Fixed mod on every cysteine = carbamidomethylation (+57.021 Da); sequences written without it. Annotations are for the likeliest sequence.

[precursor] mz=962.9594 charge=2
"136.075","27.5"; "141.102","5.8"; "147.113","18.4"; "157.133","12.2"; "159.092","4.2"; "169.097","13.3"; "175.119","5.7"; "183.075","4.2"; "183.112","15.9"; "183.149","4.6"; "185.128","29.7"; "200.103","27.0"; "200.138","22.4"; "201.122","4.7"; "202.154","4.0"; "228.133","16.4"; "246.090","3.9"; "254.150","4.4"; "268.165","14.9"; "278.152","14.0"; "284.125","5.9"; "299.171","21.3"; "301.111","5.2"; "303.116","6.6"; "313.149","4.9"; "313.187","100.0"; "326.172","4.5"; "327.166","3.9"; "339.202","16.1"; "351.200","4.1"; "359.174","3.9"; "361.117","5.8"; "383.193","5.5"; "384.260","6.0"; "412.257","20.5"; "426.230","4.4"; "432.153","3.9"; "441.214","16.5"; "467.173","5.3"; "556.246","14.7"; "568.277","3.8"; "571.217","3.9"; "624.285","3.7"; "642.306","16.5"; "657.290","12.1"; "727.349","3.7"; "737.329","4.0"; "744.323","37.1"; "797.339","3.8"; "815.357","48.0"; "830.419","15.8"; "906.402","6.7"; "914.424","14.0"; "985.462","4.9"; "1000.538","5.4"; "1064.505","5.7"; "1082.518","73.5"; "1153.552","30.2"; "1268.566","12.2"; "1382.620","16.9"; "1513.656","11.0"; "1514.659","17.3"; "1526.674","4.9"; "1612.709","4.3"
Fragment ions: 147.113 [y1], 278.152 [y2], 441.214 [y3], 556.246 [y4], 657.290 [y5], 744.323 [y6], 815.357 [y7], 914.424 [y8], 985.462 [y9], 1082.518 [y10], 1153.552 [y11], 1268.566 [y12], 1382.620 [y13], 1513.656 [y14], 1612.709 [y15], 906.402 [y17(2+)], 185.128 [b2], 313.187 [b3], 412.257 [b4], 797.339 [y7-H2O], 1064.505 [y10-H2O], 568.277 [y11-H2O(2+)], 157.133 [a2], 384.260 [a4], 141.102 [int AP-CO], 169.097 [int AP], 200.103 [int AQ], 200.138 [int QV-CO], 228.133 [int QV], 246.090 [int MN], 268.165 [int PAV], 284.125 [int DAP], 299.171 [int AQV], 301.111 [int NDA], 339.202 [int APAV], 359.174 [int QVM], 361.117 [int MND], 426.230 [int PAVAS], 432.153 [int MNDA], 467.173 [int STDY], 136.075 [imm(Y)], 1514.659 [y14 iso1]
Best match: IAQVMNDAPAVASTDYMK (confidence 99%)
Molecular formula: C82H133N21O28S2
Calculated mass: 1923.9070 Da
Precursor mass error: -1.4 ppm
Matched intensity: 85%
Measured neutral mass: 1923.904 Da
Specificity: one end was not made by the enzyme

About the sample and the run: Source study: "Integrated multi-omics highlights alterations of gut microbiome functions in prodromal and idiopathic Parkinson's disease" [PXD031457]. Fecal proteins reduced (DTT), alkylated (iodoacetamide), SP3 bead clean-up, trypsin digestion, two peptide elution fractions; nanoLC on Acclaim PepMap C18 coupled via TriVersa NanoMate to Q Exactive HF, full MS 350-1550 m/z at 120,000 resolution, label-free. Experimental condition: organism: human gut metagenome; material: feces. Protease for the digest: trypsin. The instrument in this experiment was Q Exactive HF.